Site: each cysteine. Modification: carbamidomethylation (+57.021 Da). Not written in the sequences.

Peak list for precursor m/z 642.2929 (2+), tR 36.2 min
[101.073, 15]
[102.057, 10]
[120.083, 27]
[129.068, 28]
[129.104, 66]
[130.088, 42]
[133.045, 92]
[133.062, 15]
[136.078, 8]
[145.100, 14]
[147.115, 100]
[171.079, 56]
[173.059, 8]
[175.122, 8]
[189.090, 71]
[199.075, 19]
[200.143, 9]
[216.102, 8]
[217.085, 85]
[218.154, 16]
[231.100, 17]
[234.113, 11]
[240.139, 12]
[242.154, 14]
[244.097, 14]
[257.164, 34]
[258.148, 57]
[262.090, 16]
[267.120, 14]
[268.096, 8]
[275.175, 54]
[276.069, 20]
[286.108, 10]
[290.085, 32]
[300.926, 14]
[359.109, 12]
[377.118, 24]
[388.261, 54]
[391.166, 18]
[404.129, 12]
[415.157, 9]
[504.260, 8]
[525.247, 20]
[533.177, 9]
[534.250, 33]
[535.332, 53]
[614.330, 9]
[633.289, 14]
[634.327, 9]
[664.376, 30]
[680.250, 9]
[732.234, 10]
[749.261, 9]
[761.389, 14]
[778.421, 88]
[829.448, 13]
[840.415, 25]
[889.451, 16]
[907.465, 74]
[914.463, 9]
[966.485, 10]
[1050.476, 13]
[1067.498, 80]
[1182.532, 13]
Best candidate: TDCENEFLQK
Probability: 99%
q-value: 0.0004; Protein match: Bacteriocin immunity protein (CKN69_01045, A0A7Z8G5J1); Position in protein: 30-39
What each peak is: {"Imm-Q": 101.073, "Imm-E": 102.057, "Imm-F": 120.083, "y1-H2O": 129.104, "y1-NH3": 130.088, "Imm-C(cam)": 133.045, "y1": 147.115, "a2": 189.090, "b2-H2O": 199.075, "int EN-CO": 216.102, "b2": 217.085, "int LQ": 242.154, "int EN": 244.097, "y2-H2O": 257.164, "y2-NH3": 258.148, "int CE-CO": 262.090, "y2": 275.175, "int DC": 276.069, "int CE": 290.085, "b3-H2O": 359.109, "b3": 377.118, "y3": 388.261, "int NEF": 391.166, "int CEN": 404.129, "y8-H2O++": 525.247, "int CENE": 533.177, "y8++": 534.250, "y4": 535.332, "prec-H2O++": 633.289, "y5": 664.376, "y6-NH3": 761.389, "y6": 778.421, "y7-H2O": 889.451, "y7": 907.465, "y8-NH3": 1050.476, "y8": 1067.498, "y9": 1182.532}

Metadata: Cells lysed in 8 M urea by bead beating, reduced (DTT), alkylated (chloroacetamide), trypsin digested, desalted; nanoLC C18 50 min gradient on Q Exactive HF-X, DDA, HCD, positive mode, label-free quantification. The sample: material: bacterial cells; medium: meat simulation medium; time: exponential growth phase. enzyme=trypsin. Setup: Q Exactive HF-X, HCD.